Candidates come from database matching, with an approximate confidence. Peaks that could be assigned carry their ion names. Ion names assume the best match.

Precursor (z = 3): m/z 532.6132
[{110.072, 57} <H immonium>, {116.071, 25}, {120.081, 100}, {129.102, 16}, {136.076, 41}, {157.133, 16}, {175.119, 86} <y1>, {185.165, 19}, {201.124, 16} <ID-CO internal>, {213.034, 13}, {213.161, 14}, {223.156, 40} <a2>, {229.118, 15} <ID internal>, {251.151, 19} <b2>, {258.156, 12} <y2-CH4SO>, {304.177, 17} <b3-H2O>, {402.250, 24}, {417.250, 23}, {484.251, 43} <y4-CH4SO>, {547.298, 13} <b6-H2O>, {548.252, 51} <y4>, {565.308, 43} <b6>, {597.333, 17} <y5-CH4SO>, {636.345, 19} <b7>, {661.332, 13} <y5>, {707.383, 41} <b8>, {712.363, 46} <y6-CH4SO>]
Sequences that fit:
1) HIAATAAAIDLPEM(+15.99)R - confident
Theoretical neutral mass: 1594.8137 Da | Error: +2.5 ppm | Explained intensity: 65% | Bonds covered: 7 of 14 | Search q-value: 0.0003 | Order not shown by the fragments: H1-I2, A3-A6, I9-D10, P12-M14

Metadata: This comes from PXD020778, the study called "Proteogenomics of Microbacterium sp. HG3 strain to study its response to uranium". Sample species: Microbacterium sp. Sample conditions: strain: HG3. Digested with trypsin. Recorded on Q Exactive HF.